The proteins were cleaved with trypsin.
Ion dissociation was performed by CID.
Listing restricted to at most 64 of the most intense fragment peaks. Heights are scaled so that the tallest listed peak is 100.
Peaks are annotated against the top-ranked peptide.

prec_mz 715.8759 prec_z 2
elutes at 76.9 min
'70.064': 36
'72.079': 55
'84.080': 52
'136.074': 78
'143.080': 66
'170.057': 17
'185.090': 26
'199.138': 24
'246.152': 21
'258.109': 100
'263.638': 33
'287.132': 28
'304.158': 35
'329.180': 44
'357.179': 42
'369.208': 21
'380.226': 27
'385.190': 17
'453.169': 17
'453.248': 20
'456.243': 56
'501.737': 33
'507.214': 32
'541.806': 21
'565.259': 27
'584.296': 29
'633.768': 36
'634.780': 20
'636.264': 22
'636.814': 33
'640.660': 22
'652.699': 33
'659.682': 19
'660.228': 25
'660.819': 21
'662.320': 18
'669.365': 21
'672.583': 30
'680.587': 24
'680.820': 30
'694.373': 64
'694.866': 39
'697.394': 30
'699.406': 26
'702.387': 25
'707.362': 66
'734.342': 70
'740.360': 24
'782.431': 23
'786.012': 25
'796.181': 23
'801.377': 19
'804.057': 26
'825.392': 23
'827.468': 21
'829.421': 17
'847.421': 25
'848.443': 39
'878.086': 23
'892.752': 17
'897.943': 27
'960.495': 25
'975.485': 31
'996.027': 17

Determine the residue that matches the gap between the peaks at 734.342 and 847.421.
With a residue mass of 113.084, leucine or isoleucine (L/I) matches the gap of 113.079.

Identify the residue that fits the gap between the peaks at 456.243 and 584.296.
The gap comes to 128.053. The residue that fits is glutamine (Q), residue mass 128.059.

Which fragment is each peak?
304.158 -> y2 +ER, 734.342 -> y6, 847.421 -> y7 +L, 975.485 -> y8 +Q, 143.080 -> b2 +AA, 258.109 -> b3 +D, 357.179 -> b4 +V, 456.243 -> b5 +V, 584.296 -> b6 +Q, 697.394 -> b7 +L, 287.132 -> y2-NH3, 829.421 -> y7-H2O, 329.180 -> a4, 707.362 -> p-NH3^2, 72.079 -> immonium V

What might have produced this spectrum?
1. AADVVQLEGMLER	0.99

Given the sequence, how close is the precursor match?
theoretical_mz=715.8690; error=+9.6 ppm.

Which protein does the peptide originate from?
ABC-type D-xylose/L-arabinose transporter (malK, I3R823), residues 117 to 129.

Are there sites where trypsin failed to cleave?
No site was missed.